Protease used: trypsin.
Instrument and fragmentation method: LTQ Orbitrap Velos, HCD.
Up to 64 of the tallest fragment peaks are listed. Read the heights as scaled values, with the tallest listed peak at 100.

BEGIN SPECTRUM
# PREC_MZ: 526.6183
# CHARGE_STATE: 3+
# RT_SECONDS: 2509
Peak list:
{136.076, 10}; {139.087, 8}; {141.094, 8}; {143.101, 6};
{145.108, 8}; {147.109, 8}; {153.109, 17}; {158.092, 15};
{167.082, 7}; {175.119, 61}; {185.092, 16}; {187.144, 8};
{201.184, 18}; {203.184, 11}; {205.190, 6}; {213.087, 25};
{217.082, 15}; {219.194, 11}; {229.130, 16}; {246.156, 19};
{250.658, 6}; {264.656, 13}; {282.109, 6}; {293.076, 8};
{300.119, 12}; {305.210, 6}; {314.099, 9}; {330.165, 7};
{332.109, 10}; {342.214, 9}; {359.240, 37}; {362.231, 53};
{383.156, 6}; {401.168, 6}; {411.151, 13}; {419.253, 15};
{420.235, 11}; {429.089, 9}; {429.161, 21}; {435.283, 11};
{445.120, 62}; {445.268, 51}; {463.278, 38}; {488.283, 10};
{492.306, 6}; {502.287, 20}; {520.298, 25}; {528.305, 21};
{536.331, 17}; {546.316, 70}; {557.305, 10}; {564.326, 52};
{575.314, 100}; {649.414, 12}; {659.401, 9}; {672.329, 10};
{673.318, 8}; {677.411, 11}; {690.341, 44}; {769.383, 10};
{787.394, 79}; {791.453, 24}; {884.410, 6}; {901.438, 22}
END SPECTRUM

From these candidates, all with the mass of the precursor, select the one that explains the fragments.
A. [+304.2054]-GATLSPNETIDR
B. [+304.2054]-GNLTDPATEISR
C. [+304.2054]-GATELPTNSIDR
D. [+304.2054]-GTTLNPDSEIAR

D, i.e. [+304.2054]-GTTLNPDSEIAR.

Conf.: very strong, 99%
Assignments:
175.119	y1
246.156	y2
359.240	y3
488.283	y4
575.314	y5
690.341	y6
787.394	y7
901.438	y8
362.231	b1
463.278	b2
564.326	b3
677.411	b4
791.453	b5
158.092	y1-NH3
229.130	y2-NH3
342.214	y3-NH3
557.305	y5-H2O
672.329	y6-H2O
673.318	y6-NH3
769.383	y7-H2O
884.410	y8-NH3
445.268	b2-H2O
546.316	b3-H2O
659.401	b4-H2O
435.283	a2
536.331	a3
649.414	a4
185.092	int(PD-CO)
213.087	int(PD)
217.082	int(SE)
282.109	int(PDS-H2O)
300.119	int(PDS)
314.099	int(DSE-H2O)
330.165	int(SEI)
332.109	int(DSE)
429.161	int(PDSE)
305.210	tag ion